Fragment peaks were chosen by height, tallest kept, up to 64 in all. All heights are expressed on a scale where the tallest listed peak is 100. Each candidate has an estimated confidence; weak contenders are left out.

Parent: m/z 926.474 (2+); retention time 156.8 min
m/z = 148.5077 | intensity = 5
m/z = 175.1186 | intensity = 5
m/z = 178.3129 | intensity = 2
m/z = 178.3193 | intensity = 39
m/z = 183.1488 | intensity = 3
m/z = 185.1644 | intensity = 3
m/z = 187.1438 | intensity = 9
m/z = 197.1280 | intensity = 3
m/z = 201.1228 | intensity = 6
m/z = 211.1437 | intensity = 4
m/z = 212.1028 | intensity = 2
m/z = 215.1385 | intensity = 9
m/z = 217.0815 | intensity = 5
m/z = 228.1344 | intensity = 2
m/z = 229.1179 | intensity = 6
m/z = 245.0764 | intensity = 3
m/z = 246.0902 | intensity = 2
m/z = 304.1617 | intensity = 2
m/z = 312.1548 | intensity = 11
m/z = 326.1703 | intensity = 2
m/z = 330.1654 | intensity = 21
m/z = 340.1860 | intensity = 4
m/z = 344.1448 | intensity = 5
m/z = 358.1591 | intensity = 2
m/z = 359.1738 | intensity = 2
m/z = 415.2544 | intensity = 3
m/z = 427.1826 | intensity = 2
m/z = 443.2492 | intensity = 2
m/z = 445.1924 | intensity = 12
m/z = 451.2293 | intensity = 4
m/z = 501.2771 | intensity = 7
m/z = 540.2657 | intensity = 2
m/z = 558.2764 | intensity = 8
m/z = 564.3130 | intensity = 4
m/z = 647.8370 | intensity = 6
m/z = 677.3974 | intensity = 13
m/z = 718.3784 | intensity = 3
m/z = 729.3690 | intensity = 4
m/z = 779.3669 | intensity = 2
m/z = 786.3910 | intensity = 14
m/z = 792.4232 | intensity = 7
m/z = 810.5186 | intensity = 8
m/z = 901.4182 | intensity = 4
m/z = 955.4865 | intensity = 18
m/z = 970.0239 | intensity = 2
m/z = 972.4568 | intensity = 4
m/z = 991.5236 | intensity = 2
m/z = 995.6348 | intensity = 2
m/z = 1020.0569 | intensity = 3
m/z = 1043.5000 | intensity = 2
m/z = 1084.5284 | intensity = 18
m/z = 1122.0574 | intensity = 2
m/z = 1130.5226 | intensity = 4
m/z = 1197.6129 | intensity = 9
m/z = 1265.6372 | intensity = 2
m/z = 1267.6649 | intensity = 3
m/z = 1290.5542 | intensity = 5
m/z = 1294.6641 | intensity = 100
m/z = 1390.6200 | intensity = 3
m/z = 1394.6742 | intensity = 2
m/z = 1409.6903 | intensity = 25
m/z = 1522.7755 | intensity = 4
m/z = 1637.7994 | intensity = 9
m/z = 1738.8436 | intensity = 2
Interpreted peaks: y1 +R at 175.1186, y2 +E at 304.1617, y3 +F at 451.2293, y4 +L at 564.3130, y5 +L at 677.3974, y6 +D at 792.4232, y7 +Y at 955.4865, y8 +E at 1084.5284, y9 +L at 1197.6129, y10 +P at 1294.6641, y10++ at 647.8370, y11 +D at 1409.6903, y12 +L at 1522.7755, y13 +D at 1637.7994, y14 +T at 1738.8436, b2 +IT at 215.1385, b3 +D at 330.1654, b4 +L at 443.2492, b5 +D at 558.2764, b2-H2O at 197.1280, b3-H2O at 312.1548, b5-H2O at 540.2657, a2 at 187.1438, a4 at 415.2544, int. PL-CO at 183.1488, int. DL-CO at 201.1228, int. PL at 211.1437, int. TD at 217.0815, int. DL at 229.1179, int. LDP at 326.1703, int. PLE at 340.1860, int. DLD at 344.1448, int. TDLD at 445.1924
Rank 1: ITDLDPLEYDLLFER
Confidence: firm
Theoretical neutral mass: 1850.9302 Da
Bond coverage: 14 of 14
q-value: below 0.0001
Precursor neutral mass: 1850.933 Da

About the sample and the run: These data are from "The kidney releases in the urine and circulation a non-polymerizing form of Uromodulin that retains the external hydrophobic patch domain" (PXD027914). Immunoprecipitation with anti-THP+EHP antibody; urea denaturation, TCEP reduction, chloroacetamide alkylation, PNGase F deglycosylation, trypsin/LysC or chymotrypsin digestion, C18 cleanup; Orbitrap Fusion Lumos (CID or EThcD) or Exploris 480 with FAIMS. Sample conditions: organism: Homo sapiens; method: Orbitrap Fusion Lumos, trypsin digest, EThcD. The digestion used trypsin. These are HCD spectra.